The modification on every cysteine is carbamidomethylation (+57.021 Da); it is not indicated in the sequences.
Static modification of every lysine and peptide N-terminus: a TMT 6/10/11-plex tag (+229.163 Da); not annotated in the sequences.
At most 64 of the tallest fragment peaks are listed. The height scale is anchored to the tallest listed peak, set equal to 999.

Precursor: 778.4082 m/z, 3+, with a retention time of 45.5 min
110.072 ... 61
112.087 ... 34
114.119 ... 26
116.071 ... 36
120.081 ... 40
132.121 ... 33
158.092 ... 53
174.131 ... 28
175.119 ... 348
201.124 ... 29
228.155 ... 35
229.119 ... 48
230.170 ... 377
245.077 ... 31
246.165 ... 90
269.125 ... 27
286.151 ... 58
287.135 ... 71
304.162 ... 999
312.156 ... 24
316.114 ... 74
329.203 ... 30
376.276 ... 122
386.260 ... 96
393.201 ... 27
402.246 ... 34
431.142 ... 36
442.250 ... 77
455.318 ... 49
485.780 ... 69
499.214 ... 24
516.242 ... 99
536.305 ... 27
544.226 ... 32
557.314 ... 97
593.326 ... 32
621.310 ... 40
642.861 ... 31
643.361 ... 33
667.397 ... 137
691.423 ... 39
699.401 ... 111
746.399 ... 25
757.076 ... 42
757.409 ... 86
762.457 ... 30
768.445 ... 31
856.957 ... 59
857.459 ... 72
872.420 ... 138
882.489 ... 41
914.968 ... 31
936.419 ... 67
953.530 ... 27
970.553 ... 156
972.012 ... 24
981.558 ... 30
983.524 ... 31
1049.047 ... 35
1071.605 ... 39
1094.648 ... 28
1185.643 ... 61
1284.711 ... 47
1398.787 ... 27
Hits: {"M[+31.9898]LDAEDIVNTPKPDER": "90%"}
PTMs: dioxidation on M1; Elemental formula: C93[13C]8H167N23[15N]2O35S; Monoisotopic mass: 2332.1986 Da; Precursor mass error: +1.8 ppm; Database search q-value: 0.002; From protein: Alpha-actinin-2 (Actn2, Q9JI91); Protein positions: 228-243; Species: Mus musculus
Fragment assignments: y2 304.162 | intact tag 230.170 | y1 175.119 | y6 970.553 | PKPD internal 667.397 | y10 2+ 699.401 | y4 516.242 | DAE internal 316.114 | y13 2+ isotope 857.459 | y2-NH3 287.135 | y6 2+ 485.780 | b6 936.419 | y8 1185.643 | y13 2+ 856.957 | y2-H2O 286.151 | y1-NH3 158.092 | PK internal 455.318 | LD internal 229.119 | y9 1284.711 | b3 621.310 | y7 1071.605 | DAED internal 431.142 | Imm-R-NH3 112.087 | y9 2+ isotope 643.361 | y8 2+ 593.326 | ED internal 245.077 | y9 2+ 642.861 | LD-CO internal 201.124 | y6-NH3 953.530 | y7 2+ 536.305 | b1 393.201 | y4-NH3 499.214

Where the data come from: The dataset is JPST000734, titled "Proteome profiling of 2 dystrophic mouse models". The sample was obtained from Mus musculus. Protein cleavage by trypsin. The instrument was Q Exactive, and the fragmentation method was HCD.